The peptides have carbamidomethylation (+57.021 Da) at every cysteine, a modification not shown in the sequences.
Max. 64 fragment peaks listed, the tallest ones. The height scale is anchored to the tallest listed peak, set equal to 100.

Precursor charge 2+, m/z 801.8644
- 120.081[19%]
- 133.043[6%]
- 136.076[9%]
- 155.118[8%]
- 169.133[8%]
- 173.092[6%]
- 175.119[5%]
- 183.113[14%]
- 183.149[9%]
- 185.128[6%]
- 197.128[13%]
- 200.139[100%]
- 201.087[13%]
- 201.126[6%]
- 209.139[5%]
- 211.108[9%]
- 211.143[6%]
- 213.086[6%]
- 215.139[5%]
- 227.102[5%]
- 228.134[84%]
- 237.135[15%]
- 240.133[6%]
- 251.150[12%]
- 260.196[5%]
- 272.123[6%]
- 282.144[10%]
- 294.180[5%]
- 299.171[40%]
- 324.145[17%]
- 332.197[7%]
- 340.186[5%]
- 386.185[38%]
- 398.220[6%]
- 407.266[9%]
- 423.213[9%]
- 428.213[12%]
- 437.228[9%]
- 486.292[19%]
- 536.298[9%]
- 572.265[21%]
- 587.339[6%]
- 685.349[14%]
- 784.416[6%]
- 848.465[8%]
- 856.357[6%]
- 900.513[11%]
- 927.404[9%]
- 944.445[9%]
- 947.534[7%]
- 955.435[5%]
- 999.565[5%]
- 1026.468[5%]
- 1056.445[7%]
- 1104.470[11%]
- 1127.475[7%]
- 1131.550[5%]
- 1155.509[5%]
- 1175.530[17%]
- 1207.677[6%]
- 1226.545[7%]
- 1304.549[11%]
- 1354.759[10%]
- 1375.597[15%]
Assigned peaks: {"386.185": "y3", "572.265": "y4", "685.349": "y5", "784.416": "y6", "944.445": "y7", "1104.470": "y8", "1304.549": "y10", "1375.597": "y11", "228.134": "b2", "299.171": "b3", "428.213": "b4", "211.108": "b2-NH3", "282.144": "b3-NH3", "200.139": "a2", "173.092": "int. AE-CO", "185.128": "int. LA", "201.087": "int. AE", "209.139": "int. HV-CO", "237.135": "int. HV", "272.123": "int. AEA", "324.145": "int. WH", "423.213": "int. WHV", "437.228": "int. LWH", "536.298": "int. VLWH", "133.043": "immonium C(cam)"}
Top candidate: NLAEACCVLWHVM (very high)
Formula: C69H107N19O19S3
Calculated monoisotopic mass: 1601.7153 Da
Bonds covered: 9 of 12
Stretches of unproven order: N1-L2, H11-M13

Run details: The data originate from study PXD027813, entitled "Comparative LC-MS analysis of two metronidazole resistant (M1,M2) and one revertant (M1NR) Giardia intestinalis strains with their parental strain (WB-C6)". Sample: Giardia lamblia ATCC 50803. Proteins were subjected to digestion with trypsin. Spectra from Q Exactive Plus, fragmentation method HCD.